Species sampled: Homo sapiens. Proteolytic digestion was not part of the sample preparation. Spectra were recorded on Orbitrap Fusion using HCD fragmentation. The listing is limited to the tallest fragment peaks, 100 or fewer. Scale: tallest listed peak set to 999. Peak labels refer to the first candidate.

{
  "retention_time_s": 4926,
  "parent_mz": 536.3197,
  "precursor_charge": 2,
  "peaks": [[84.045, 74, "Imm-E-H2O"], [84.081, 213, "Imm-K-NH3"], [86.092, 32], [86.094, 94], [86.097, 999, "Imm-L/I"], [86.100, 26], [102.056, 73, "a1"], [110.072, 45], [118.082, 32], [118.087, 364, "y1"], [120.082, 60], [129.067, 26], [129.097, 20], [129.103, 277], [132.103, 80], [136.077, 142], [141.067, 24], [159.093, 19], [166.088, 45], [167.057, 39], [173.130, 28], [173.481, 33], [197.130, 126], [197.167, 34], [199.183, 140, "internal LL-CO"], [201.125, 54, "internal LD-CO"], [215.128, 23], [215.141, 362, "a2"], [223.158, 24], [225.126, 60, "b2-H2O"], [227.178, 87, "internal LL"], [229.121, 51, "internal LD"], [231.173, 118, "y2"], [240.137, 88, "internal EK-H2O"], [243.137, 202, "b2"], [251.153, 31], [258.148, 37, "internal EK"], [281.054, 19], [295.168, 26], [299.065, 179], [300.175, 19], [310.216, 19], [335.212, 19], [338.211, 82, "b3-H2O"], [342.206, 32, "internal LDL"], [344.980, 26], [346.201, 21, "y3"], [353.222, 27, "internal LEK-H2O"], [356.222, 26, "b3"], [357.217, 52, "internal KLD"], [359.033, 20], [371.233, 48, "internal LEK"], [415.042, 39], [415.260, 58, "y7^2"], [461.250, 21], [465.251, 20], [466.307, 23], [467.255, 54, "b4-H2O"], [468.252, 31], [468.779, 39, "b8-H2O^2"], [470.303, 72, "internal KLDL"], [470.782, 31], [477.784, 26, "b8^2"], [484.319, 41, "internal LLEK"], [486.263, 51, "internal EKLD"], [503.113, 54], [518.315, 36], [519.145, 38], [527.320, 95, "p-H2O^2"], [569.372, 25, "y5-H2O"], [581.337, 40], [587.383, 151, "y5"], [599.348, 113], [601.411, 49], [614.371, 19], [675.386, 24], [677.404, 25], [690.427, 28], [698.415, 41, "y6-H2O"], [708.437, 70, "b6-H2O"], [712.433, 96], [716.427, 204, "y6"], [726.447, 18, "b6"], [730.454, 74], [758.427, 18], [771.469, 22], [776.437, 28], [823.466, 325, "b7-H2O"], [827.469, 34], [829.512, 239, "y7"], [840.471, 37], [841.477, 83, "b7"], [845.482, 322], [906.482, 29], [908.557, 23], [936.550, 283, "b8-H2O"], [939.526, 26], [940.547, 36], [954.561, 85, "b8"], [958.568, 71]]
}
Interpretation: ELLEKLDLV (prob. 0.99)
Molecular formula: C49H86N10O16
Theoretical neutral mass: 1070.6223 Da
Precursor mass error: +2.3 ppm
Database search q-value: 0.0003
Source protein: Bromodomain and PHD finger-containing protein 3 (BRPF3, Q9ULD4)
Taxon: Homo sapiens
Order not fixed by the main ion series: E1-L2, K5-L6